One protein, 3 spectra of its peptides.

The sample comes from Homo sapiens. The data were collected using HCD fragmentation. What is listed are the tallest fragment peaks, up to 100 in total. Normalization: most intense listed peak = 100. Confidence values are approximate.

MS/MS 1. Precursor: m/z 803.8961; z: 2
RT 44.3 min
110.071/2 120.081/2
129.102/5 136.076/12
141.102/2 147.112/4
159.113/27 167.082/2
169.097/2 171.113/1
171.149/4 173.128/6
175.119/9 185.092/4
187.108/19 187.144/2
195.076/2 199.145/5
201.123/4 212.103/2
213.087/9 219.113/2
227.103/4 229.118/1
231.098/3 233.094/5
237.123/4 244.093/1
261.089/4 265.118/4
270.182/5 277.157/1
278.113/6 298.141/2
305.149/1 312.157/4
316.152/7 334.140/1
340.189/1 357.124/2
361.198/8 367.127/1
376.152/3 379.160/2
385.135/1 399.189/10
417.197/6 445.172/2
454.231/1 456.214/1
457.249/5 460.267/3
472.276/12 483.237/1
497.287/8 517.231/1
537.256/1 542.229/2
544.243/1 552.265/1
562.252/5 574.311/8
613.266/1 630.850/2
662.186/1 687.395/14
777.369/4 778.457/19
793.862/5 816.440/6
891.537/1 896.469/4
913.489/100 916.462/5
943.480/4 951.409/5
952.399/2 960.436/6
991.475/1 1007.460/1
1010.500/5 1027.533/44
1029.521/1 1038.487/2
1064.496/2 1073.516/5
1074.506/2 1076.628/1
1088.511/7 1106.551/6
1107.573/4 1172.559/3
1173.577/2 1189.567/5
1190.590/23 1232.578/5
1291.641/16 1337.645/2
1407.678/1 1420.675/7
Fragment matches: 175.119 y(1) +R; 361.198 y(2) +W; 460.267 y(3) +V; 574.311 y(4) +N; 687.395 y(5) +L; 816.440 y(6) +E; 913.489 y(7) +P; 457.249 y(7)++; 1027.533 y(8) +N; 1190.590 y(9) +Y; 1291.641 y(10) +T; 1420.675 y(11) +E; 187.108 b(2) +SV; 316.152 b(3) +E; 417.197 b(4) +T; 896.469 y(7)-NH3; 1010.500 y(8)-NH3; 1173.577 y(9)-NH3; 169.097 b(2)-H2O; 298.141 b(3)-H2O; 399.189 b(4)-H2O; 562.252 b(5)-H2O; 159.113 a(2); 201.123 internal VE-CO; 212.103 internal NP; 213.087 internal ET-H2O; 227.103 internal PE; 229.118 internal VE; 231.098 internal ET; 237.123 internal TY-CO; 265.118 internal TY; 278.113 internal YN; 340.189 internal PEL; 379.160 internal TYN; 454.231 internal NPEL; 136.076 imm. Y
Peptide matches: {"SVETYNPELNVWR": "confident"}

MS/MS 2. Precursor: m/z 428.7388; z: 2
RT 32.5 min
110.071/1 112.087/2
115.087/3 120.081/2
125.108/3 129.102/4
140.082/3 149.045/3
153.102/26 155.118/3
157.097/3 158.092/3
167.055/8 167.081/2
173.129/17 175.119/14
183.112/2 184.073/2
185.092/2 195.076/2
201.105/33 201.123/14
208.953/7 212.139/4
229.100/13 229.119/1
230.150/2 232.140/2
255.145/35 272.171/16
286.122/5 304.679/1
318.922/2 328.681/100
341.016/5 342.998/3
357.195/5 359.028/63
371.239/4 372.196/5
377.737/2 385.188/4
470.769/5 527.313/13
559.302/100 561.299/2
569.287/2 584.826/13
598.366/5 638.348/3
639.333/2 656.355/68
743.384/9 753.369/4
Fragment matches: 175.119 y(1) +R; 272.171 y(2) +P; 371.239 y(3) +V; 559.302 y(5) +MG; 656.355 y(6) +P; 328.681 y(6)++; 743.384 y(7) +S; 372.196 y(7)++; 201.123 b(2) +LS; 158.092 y(1)-NH3; 255.145 y(2)-NH3; 639.333 y(6)-NH3; 183.112 b(2)-H2O; 173.129 a(2); 129.102 internal GV-CO; 157.097 internal GV; 167.081 internal SP-H2O; 185.092 internal SP; 201.105 internal PM-CO; 229.100 internal PM; 286.122 internal PMG; 385.188 internal PMGV; 112.087 imm. R-NH3
Peptide matches: {"LSPMGVPR": "confident"}

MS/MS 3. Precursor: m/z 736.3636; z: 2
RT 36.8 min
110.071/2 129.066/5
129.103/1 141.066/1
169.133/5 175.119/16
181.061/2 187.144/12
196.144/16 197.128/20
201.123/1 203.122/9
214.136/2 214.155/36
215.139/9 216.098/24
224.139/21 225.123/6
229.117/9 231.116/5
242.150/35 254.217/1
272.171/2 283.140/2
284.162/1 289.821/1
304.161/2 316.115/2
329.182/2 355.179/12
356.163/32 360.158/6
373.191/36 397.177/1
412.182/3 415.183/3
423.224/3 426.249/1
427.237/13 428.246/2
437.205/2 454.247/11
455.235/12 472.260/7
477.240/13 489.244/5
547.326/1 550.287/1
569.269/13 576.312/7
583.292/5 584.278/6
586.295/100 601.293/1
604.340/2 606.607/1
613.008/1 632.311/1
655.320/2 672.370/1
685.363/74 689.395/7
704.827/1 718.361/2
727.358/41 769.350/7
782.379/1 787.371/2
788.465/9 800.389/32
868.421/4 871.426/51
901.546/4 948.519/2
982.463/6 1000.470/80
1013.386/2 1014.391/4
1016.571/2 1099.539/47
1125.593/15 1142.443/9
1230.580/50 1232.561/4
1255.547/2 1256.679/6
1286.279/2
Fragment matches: 175.119 y(1) +R; 304.161 y(2) +E; 489.244 y(4) +GQ; 586.295 y(5) +P; 685.363 y(6) +V; 800.389 y(7) +D; 871.426 y(8) +A; 1000.470 y(9) +E; 1099.539 y(10) +V; 1230.580 y(11) +M; 242.150 b(2) +QL; 373.191 b(3) +M; 472.260 b(4) +V; 787.371 b(7) +EAD; 569.269 y(5)-NH3; 782.379 y(7)-H2O; 982.463 y(9)-H2O; 224.139 b(2)-H2O; 225.123 b(2)-NH3; 355.179 b(3)-H2O; 356.163 b(3)-NH3; 454.247 b(4)-H2O; 455.235 b(4)-NH3; 583.292 b(5)-H2O; 584.278 b(5)-NH3; 769.350 b(7)-H2O; 868.421 b(8)-H2O; 214.155 a(2); 727.358 prec-H2O++; 169.133 internal VP-CO; 197.128 internal VP; 201.123 internal VE-CO; 203.122 internal MV-CO; 229.117 internal VE; 231.116 internal MV; 283.140 internal PGQ; 316.115 internal EAD; 360.158 internal MVE; 412.182 internal PGQE; 415.183 internal VEAD
Peptide matches: {"QLMVEADVPGQER": "confident"}

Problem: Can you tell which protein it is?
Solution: Kelch-like protein 33 (KLHL33, A6NCF5).

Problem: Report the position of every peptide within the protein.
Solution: QLMVEADVPGQER (191-203), SVETYNPELNVWR (338-350), LSPMGVPR (401-408).

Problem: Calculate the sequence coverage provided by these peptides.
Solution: Coverage 6% (34/533 residues).